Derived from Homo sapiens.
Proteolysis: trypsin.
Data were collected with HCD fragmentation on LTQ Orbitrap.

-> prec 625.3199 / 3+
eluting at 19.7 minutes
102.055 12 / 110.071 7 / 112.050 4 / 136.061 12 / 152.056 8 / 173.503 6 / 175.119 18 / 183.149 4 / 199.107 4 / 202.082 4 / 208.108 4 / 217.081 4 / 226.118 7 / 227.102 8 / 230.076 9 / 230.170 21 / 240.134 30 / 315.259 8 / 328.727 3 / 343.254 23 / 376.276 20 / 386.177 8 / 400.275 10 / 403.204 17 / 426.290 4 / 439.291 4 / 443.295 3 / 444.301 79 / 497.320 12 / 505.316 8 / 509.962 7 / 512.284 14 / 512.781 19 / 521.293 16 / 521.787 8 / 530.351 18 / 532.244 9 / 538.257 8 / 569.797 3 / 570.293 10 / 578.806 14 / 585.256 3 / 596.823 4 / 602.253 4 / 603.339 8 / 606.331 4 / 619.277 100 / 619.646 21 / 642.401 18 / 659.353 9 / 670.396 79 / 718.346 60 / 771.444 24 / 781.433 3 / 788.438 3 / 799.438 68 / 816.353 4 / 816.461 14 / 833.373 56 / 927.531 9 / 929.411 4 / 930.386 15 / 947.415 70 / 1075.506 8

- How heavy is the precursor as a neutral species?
  First m/z − 1.00728, then × 3: 1872.938 Da.

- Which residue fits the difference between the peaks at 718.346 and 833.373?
  The gap equals 115.027 and corresponds to aspartate (D), which has a residue mass of 115.027.

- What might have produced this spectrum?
  - LTPEEK[+229.1629]NDVSENNR, 99%

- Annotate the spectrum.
  102.055 [Imm-E], 175.119 [y1], 199.107 [internal-TP], 202.082 [internal-ND-CO], 217.081 [internal-SE], 227.102 [internal-PE], 230.076 [internal-ND], 230.170 [tag ion], 386.177 [y3-NH3], 403.204 [y3], 512.284 [b7-H2O^2+], 512.781 [b7-NH3^2+], 521.293 [b7^2+], 532.244 [y4], 569.797 [b8-H2O^2+], 570.293 [b8-NH3^2+], 578.806 [b8^2+], 602.253 [y5-NH3], 619.277 [y5], 619.646 [precursor-NH3^3+], 718.346 [y6], 816.353 [y7-NH3], 833.373 [y7], 927.531 [b6], 929.411 [y8-H2O], 930.386 [y8-NH3], 947.415 [y8]

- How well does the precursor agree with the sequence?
  theoretical_mz=625.3200; error=-0.1 ppm.